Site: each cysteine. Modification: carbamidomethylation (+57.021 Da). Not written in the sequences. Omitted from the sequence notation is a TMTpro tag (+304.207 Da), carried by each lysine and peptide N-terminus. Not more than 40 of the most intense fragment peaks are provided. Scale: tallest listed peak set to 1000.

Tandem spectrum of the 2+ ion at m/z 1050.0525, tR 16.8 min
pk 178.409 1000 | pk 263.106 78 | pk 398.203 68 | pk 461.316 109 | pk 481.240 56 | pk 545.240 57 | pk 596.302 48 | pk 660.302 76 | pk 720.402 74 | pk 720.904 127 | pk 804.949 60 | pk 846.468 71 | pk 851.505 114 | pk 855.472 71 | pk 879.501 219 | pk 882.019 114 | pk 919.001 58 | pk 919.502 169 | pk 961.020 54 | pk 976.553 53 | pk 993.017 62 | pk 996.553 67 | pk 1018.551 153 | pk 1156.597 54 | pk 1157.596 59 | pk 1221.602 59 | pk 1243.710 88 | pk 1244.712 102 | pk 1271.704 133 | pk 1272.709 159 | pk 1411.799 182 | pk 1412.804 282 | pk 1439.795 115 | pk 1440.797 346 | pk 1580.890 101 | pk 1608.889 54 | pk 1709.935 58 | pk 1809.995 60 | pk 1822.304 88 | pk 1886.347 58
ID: RPSYAPPPTPAPATQM[Oxidation]P (0.75)
Neutral mass: 2098.090 Da
Fragment annotation:
y2	263.106
int(PATQ)	398.203
b1	461.316
y5-H2O	545.240
y6-CH4SO	596.302
y6	660.302
b11++	720.402
b11++ isotope	720.904
a5	851.505
b5	879.501
b15++	919.001
b6	976.553
y12-CH4SO	1156.597
y12-CH4SO isotope	1157.596
a9	1243.710
a9 isotope	1244.712
b9	1271.704
b9 isotope	1272.709
a11	1411.799
a11 isotope	1412.804
b11	1439.795

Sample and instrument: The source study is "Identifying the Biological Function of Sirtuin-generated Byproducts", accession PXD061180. The sample was obtained from Homo sapiens. Sample conditions: strain: HCT116; material: cell lysate; extract: soluble fraction after 48-58 °C heat gradient; multiplexed treatments: water control, O-acetyl-ADP-ribose, ADP-ribose, nicotinamide, NAD, AMP (1 mM each). For digestion, trypsin was used. For these measurements the instrument was Orbitrap Fusion Lumos and fragmentation was done by HCD.